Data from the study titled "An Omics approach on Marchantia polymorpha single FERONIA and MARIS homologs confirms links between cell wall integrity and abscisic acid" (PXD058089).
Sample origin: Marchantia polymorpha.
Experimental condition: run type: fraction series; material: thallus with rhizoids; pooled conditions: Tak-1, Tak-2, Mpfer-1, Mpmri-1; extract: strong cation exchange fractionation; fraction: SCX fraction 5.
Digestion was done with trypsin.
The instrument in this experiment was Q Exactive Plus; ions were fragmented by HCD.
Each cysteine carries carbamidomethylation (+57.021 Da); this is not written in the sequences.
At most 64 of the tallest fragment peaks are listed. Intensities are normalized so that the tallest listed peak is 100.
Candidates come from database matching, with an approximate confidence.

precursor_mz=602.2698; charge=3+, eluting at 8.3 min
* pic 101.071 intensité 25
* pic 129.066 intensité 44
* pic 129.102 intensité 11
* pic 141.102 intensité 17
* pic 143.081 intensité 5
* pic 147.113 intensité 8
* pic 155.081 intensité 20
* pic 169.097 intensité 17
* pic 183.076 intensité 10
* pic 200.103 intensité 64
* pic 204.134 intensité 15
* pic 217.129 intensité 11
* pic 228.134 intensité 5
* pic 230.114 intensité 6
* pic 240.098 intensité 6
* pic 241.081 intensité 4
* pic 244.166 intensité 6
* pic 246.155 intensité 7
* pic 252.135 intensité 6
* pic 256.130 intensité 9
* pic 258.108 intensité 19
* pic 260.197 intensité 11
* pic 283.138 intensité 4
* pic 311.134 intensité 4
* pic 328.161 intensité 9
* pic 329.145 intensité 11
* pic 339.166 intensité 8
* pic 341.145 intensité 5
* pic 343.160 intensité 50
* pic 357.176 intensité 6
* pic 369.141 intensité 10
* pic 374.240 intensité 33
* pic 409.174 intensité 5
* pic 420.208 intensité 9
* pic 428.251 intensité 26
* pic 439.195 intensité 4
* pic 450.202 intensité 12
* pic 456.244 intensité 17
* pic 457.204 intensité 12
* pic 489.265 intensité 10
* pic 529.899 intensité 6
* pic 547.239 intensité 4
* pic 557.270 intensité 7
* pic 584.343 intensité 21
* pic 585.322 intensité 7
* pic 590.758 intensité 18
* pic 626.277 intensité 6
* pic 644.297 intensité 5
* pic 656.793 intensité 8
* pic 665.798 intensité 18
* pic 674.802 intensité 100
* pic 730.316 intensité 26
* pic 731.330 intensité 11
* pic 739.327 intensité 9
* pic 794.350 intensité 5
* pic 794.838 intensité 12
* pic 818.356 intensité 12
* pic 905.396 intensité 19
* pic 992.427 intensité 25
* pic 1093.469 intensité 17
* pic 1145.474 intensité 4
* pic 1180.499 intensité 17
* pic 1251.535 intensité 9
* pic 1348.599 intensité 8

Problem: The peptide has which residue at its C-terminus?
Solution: Lysine, symbol K.

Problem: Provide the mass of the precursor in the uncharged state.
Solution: That works out to 1803.788 Da: (m/z − 1.00728) × 3.

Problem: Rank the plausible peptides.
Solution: GAAQEPASTSSSSSHSEGK
Posterior probability: 99%

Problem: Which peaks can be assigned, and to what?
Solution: 674.802 = y14^2; 200.103 = b3; 129.066 = b2; 730.316 = y15-H2O^2; 992.427 = y10; 101.071 = a2; 905.396 = y9; 258.108 = internal QE; 590.758 = y12^2; 665.798 = y14-H2O^2; 141.102 = internal PA-CO; 1093.469 = y11; 1180.499 = y12; 169.097 = internal PA; 204.134 = y2; 818.356 = y8; 457.204 = b5; 794.838 = y16-NH3^2; 731.330 = y7; 329.145 = internal AQE; 129.102 = y1-H2O; 739.327 = y15^2; 420.208 = y4; 328.161 = b4; 1251.535 = y13; 256.130 = internal PAS; 1348.599 = y14; 147.113 = y1; 557.270 = y5; 626.277 = y13^2; 230.114 = internal QE-CO; 357.176 = internal PAST; 240.098 = internal QE-H2O; 794.350 = y16-H2O^2; 644.297 = y6; 143.081 = internal AA; 547.239 = y11^2; 439.195 = b5-H2O; 311.134 = b4-NH3

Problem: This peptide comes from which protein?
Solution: Uncharacterized protein (AXG93_773s1450, A0A176WCE1), residues 299 to 317 (not unique: other genes encoding it, 1).

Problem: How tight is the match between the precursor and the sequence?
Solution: From the calculated m/z, 602.2696, an error of +0.3 ppm follows.